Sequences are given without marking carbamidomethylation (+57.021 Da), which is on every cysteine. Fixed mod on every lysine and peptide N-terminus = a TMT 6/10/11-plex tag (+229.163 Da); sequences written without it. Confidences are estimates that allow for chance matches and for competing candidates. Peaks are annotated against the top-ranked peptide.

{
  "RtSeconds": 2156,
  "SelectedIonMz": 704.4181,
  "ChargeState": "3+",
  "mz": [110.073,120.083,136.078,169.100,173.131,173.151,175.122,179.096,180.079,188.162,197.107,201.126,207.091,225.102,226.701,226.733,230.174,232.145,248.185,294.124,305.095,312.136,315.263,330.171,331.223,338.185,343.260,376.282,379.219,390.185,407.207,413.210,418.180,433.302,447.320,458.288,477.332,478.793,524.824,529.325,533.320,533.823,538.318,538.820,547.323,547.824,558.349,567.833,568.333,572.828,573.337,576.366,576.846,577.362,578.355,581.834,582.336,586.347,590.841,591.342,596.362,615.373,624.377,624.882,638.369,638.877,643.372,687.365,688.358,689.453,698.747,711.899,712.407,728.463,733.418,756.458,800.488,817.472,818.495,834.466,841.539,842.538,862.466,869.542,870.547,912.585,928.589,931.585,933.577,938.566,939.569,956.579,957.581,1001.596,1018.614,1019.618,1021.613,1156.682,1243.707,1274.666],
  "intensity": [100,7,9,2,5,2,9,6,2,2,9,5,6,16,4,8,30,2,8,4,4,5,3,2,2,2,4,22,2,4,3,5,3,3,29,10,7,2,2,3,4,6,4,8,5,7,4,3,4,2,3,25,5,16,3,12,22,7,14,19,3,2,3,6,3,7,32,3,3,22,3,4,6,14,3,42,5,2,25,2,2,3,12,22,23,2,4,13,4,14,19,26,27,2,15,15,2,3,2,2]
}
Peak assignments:
  110.073 immonium H
  756.458 b6
  643.372 b5
  230.174 intact tag
  447.320 y2
  957.581 b8+i
  956.579 b8
  818.495 y5
  576.366 y3
  870.547 b7+i
  376.282 y1
  689.453 y4
  869.542 b7
  591.342 b10²⁺+i
  577.362 y3+i
  225.102 internal-SH
  1019.618 y7+i
  1018.614 y7
  590.841 b10²⁺
  938.566 b8-H2O
  728.463 a6
  931.585 y6
  581.834 b10-H2O²⁺
  458.288 b2
  197.107 internal-SH-CO
  586.347 b4
  547.824 b9²⁺+i
  712.407 b12²⁺+i
  207.091 internal-SH-H2O
  201.126 internal-LS
  173.131 internal-LS-CO
  800.488 y5-H2O
  547.323 b9²⁺
  312.136 internal-SHS
  538.318 b9-H2O²⁺
  294.124 internal-SHS-H2O
  343.260 b1
  928.589 a8
  558.349 y3-H2O
  568.333 b4-H2O
  711.899 b12²⁺
  578.355 y3+2i
  529.325 b3
  698.747 precursor-NH3³⁺
  315.263 a1
  1001.596 y7-NH3
  330.171 internal-SIE
  841.539 a7
  615.373 a5
  338.185 internal-LSH
Assignment: LDAGGILSHSIELEAK (confidence 99%)
Mods: only the fixed ones | Theoretical neutral mass: 2110.2040 Da | Intensity explained: 75% | Bonds covered: 15 of 15 | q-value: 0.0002 | Neutral mass: 2110.232 Da | Order not shown by the fragments: none

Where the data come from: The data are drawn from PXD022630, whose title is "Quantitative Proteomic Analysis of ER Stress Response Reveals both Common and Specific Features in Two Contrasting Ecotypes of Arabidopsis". Biological source: Arabidopsis thaliana. The sample: material: whole seedlings. Enzyme: trypsin. The spectra come from Q Exactive, and fragmentation was by HCD.